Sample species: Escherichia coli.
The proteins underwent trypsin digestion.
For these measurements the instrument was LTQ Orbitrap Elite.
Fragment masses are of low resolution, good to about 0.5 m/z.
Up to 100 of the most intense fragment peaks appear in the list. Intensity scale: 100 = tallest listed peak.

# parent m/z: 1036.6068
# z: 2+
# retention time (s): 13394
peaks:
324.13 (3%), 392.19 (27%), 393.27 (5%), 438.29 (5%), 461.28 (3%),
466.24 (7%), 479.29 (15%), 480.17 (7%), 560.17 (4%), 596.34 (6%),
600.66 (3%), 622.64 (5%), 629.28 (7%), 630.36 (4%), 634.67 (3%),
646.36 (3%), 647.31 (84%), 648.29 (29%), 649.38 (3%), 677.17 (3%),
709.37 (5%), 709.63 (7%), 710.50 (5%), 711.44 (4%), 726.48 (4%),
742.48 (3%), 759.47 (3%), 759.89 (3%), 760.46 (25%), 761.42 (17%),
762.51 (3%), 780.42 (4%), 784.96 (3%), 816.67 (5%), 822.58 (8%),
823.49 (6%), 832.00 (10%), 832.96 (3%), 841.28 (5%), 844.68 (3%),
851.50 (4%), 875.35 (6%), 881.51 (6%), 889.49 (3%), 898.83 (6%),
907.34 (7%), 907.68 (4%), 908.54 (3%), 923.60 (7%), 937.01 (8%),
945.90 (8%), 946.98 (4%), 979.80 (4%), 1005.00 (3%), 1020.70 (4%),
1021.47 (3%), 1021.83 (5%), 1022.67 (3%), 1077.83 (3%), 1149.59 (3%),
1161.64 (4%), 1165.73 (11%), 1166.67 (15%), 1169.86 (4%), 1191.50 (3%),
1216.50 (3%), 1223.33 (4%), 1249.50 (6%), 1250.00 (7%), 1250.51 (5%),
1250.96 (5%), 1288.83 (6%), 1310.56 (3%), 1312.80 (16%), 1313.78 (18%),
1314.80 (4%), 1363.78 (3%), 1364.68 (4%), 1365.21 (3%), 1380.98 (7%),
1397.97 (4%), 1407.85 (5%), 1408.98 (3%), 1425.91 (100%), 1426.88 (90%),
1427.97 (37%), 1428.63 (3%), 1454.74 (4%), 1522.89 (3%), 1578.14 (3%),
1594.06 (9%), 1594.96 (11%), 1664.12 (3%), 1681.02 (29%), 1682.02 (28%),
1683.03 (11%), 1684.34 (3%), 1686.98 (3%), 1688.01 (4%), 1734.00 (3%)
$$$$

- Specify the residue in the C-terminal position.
  Tyrosine, symbol Y.

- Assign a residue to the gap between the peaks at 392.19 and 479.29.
  The separation is 87.10, consistent with serine (S) at residue mass 87.03.

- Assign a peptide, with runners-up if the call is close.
  LSGKPLLLTELFLPASPLY
Assignment confidence: 99%

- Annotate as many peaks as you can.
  [(1425.91, "b13"), (1426.88, "b13 13C"), (647.31, "y6"), (648.29, "y6 13C"), (1681.02, "b16"), (1682.02, "b16 13C"), (392.19, "y3"), (760.46, "y7"), (1312.80, "b12"), (479.29, "y4"), (1594.96, "b15 13C"), (1165.73, "b11"), (832.00, "b16-H2O++"), (1594.06, "b15"), (822.58, "b8"), (466.24, "b5-NH3"), (923.60, "b9"), (709.63, "b7"), (596.34, "b6"), (393.27, "y3 13C"), (1407.85, "b13-H2O"), (1688.01, "y15 13C"), (461.28, "y4-H2O"), (889.49, "y8-H2O"), (1522.89, "b14"), (742.48, "y7-H2O"), (1149.59, "y10"), (1686.98, "y15"), (1363.78, "y12")]